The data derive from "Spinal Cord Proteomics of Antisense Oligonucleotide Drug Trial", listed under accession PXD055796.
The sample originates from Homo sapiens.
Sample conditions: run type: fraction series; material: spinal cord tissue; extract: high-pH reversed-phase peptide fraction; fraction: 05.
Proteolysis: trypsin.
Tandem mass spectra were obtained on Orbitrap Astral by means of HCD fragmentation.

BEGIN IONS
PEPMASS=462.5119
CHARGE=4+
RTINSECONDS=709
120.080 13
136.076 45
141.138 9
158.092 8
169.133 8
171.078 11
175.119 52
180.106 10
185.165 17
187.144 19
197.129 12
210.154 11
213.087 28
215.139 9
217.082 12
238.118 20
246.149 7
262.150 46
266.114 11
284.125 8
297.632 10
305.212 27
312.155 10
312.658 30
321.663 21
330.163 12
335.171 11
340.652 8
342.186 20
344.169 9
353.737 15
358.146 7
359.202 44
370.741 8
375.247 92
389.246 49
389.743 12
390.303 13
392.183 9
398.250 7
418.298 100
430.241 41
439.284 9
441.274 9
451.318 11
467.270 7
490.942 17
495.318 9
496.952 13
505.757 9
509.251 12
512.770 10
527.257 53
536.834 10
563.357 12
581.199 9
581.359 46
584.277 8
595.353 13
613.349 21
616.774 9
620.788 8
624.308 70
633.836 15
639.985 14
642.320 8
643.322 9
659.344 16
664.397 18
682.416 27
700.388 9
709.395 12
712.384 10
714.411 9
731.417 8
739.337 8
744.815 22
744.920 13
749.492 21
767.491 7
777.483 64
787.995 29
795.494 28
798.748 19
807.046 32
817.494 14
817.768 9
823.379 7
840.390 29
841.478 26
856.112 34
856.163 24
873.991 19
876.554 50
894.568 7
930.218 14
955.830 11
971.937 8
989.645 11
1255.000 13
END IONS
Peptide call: no peptide assigned
Precursor neutral mass: 1846.018 Da